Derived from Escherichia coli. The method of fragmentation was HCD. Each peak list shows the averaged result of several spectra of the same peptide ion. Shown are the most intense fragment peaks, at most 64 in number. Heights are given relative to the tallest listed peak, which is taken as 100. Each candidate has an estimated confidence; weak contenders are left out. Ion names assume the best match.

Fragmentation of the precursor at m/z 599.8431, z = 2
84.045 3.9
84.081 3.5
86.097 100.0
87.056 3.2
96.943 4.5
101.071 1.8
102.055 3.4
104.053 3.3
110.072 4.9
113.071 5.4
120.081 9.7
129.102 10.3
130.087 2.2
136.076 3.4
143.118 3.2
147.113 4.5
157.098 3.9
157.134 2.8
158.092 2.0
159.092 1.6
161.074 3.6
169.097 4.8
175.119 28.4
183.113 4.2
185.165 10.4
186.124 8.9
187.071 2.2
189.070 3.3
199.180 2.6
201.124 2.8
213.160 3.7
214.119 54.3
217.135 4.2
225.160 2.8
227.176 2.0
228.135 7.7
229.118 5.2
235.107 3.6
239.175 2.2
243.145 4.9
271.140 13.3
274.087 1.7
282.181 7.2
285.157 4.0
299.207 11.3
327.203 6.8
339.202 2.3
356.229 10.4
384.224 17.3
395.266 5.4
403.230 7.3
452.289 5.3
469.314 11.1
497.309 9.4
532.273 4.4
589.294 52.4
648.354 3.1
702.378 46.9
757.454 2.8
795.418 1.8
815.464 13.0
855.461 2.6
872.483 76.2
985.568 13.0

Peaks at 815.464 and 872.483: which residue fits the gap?
The separation is 57.019, consistent with glycine (G) at residue mass 57.021.

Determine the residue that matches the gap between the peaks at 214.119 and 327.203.
Gap 113.084: leucine or isoleucine (L/I), residue mass 113.084.

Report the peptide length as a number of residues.
A total of 12 residues.

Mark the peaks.
y(1) +R at 175.119, y(3) +LD at 403.230, y(4) +E at 532.273, y(5) +G at 589.294, y(6) +L at 702.378, y(7) +I at 815.464, y(8) +G at 872.483, y(9) +I at 985.568, b(3) +GGV at 214.119, b(4) +I at 327.203, b(5) +G at 384.224, b(6) +I at 497.309, y(1)-NH3 at 158.092, y(8)-NH3 at 855.461, a(2) at 87.056, a(3) at 186.124, a(4) at 299.207, a(5) at 356.229, a(6) at 469.314, int GV-CO at 129.102, int GV at 157.098, int VI-CO at 185.165, int GE at 187.071, int IL-CO at 199.180, int LD-CO at 201.124, int VI at 213.160, int IL at 227.176, int LD at 229.118, imm(E-H2O) at 84.045, imm(L/I) at 86.097, imm(E) at 102.055

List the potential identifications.
GGVIGILGELDR
Estimated confidence: confident, 99%
Next best: none